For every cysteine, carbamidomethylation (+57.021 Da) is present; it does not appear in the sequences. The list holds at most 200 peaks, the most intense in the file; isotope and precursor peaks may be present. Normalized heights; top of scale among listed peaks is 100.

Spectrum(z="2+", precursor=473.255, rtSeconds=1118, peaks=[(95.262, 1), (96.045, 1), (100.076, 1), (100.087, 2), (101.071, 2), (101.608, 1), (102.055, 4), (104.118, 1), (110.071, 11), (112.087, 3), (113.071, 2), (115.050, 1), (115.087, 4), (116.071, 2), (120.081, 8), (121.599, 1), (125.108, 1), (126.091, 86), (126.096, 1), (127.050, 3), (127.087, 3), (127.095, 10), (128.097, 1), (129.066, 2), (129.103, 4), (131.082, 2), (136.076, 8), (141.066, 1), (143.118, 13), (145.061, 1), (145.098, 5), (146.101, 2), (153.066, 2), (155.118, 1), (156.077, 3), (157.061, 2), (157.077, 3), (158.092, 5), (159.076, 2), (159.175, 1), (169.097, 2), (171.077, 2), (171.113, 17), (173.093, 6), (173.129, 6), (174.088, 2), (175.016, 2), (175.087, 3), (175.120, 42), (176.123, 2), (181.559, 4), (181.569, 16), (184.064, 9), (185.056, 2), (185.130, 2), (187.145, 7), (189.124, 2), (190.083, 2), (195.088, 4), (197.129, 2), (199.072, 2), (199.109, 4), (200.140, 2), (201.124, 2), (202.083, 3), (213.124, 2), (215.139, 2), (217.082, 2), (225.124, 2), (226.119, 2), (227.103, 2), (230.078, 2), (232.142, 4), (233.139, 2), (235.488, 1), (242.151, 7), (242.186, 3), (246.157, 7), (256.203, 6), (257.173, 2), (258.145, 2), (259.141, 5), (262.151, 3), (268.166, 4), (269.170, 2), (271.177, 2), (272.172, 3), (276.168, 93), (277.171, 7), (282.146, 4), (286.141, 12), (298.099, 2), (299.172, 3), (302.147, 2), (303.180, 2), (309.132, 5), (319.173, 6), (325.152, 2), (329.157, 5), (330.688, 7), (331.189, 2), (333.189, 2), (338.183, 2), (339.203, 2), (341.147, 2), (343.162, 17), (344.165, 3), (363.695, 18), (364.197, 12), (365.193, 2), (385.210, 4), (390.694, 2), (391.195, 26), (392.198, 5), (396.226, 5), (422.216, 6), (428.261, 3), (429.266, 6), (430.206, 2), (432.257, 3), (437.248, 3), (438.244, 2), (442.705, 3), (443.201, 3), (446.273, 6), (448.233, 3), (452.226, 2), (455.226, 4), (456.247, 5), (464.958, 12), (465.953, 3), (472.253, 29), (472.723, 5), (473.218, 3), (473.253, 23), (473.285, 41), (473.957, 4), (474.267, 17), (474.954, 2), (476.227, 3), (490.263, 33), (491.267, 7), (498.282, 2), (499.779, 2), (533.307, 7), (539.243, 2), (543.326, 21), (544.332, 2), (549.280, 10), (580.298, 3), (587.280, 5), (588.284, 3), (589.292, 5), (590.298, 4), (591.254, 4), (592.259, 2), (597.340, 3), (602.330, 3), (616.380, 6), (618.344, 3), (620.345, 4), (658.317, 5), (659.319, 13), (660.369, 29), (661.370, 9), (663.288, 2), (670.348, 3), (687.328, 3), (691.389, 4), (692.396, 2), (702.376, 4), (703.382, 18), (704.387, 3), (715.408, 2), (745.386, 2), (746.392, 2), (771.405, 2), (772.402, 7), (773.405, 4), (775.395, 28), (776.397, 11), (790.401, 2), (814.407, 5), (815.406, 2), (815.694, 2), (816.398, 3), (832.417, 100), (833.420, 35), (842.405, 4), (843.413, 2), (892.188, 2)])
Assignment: LGDK[Acetyl]VDTR
Chance of being right: 0.99
Alternatives: -
Elemental formula: C39H68N12O15
Calculated monoisotopic mass: 944.4927 Da
Bonds covered: 7 of 7
Taxon: Saccharomyces cerevisiae
Observed mass: 944.495 Da
Residues whose order the peaks leave open: none
Fragment assignments: 112.087 [immonium R-NH3], 126.091 [immonium K(ac)-NH3], 143.118 [a2], 158.092 [y1-NH3], 171.113 [b2], 175.120 [y1], 176.123 [y1 M+1], 199.072 [int DT-H2O], 217.082 [int DT], 258.145 [a3], 259.141 [y2-NH3], 276.168 [y2], 277.171 [y2 M+1], 286.141 [b3], 330.688 [y5^2+], 331.189 [y5^2+ M+1], 343.162 [int GDK[Acetyl]], 344.165 [int GDK[Acetyl] M+1], 385.210 [int DK[Acetyl]V], 391.195 [y3], 392.198 [y3 M+1], 456.247 [b4], 472.253 [y4-H2O], 473.253 [parent^2+], 490.263 [y4], 491.267 [y4 M+1], 660.369 [y5], 661.370 [y5 M+1], 670.348 [b6], 775.395 [y6], 776.397 [y6 M+1], 814.407 [y7-H2O], 815.406 [y7-H2O M+1], 832.417 [y7], 833.420 [y7 M+1]
Probable co-eluting peptide: RGDFDEDENYR (3+, m/z 472.53): 329.157 [b3], 338.183 [y2], 452.226 [y3], 476.227 [b4], 591.254 [b5]

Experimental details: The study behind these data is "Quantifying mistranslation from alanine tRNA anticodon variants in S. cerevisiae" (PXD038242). Species: Saccharomyces cerevisiae. Proteolytic enzyme: trypsin. Spectra from Orbitrap Eclipse, fragmentation method HCD.